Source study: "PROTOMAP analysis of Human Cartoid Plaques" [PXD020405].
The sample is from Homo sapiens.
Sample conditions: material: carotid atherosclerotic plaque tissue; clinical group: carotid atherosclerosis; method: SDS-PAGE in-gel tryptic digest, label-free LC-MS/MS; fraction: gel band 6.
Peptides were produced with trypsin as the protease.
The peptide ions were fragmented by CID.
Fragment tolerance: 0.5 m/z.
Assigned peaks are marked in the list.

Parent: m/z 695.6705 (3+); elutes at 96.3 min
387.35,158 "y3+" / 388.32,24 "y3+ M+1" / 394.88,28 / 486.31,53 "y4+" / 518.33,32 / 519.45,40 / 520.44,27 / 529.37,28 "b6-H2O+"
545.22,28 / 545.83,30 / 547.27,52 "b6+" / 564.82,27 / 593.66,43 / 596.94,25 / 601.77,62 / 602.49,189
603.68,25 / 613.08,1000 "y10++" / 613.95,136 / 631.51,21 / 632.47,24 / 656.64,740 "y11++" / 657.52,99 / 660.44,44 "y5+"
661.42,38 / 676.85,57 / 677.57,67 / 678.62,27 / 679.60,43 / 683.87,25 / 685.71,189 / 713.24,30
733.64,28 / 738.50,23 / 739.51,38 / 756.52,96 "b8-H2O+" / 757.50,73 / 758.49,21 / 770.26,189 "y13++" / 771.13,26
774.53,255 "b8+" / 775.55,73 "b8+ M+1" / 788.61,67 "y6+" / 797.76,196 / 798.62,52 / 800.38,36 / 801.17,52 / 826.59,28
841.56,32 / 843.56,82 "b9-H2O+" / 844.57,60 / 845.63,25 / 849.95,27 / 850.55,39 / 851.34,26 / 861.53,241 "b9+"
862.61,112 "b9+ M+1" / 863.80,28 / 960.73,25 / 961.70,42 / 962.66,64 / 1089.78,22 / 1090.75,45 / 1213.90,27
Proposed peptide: SEGSSVNLSPPLEQC[Propionamide]VPDR, 0.90
Modified residues: propionamide on C15
Error: +2.5 ppm
Explained intensity: 58%
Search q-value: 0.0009
Organism: Homo sapiens
Observed mass: 2083.990 Da